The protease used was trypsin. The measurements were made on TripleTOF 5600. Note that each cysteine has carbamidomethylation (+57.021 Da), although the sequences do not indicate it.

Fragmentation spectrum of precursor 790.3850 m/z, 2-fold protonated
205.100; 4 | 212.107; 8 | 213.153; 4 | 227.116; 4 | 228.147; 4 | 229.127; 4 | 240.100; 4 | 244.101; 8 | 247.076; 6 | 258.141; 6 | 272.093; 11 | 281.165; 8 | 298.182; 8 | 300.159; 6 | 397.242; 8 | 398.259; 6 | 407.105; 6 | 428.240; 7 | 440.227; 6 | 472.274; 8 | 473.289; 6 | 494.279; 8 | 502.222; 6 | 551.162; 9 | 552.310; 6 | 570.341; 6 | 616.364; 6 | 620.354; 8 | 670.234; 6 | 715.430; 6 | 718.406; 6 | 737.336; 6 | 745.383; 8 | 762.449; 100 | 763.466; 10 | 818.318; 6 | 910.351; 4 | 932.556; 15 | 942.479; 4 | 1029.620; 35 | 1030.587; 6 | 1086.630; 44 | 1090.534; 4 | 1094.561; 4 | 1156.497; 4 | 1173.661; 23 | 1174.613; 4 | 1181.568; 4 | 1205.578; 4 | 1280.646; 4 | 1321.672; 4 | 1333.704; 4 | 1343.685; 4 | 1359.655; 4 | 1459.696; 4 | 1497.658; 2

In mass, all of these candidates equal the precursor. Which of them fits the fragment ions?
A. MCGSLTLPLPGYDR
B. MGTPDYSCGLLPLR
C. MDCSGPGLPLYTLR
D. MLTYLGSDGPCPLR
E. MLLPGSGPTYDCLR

Candidate C. Matched b and y ions: 0 for A, 0 for B, 10 for C, 0 for D and 0 for E.

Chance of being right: 99%
Peak identities:
247.08 → b2
407.11 → b3
551.16 → b5
552.31 → y4
762.45 → y6
818.32 → b8
932.56 → y8
1086.63 → y10
1173.66 → y11
1333.70 → y12